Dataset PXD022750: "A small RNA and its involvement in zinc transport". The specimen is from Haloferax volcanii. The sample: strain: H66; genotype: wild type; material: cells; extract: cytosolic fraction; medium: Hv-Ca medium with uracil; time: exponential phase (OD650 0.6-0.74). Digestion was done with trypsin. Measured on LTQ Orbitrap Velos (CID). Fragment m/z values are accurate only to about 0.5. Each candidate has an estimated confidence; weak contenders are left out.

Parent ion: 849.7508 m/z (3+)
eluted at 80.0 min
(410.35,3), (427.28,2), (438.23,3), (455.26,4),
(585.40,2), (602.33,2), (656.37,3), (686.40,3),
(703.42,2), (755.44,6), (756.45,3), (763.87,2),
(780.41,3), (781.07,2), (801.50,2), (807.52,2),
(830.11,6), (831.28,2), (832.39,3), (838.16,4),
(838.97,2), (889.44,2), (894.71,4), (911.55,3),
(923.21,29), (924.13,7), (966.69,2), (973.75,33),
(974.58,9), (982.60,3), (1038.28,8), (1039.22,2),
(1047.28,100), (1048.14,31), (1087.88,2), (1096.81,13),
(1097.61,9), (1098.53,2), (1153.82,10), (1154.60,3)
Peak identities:
m/z 656.37: y6
m/z 755.44: y7
m/z 911.55: y9
m/z 982.60: y10
m/z 1097.61: y11
m/z 780.41: y15²⁺
m/z 830.11: y16²⁺
m/z 894.71: y17²⁺
m/z 923.21: y18²⁺
m/z 973.75: y19²⁺
m/z 1047.28: y20²⁺
m/z 1096.81: y21²⁺
m/z 1153.82: y22²⁺
m/z 455.26: b5
m/z 602.33: b6
m/z 703.42: b7
m/z 889.44: b9
m/z 1038.28: y20-H2O²⁺
m/z 438.23: b5-NH3
m/z 686.40: b7-NH3
m/z 756.45: y7 iso1
m/z 1098.53: y11 iso1
Shortlist:
1. AGLNVFTGEVEDAFDAGVVETAHAK 99%
Modifications: none
Chemical formula: C112H171N29O39
Precursor mass error: +0.7 ppm
Matched intensity: 75%
Organism: Haloferax volcanii
Measured neutral mass: 2546.231 Da
Order not fixed by the main ion series: A1-L3, E11-F14, G17-V18, E20-K25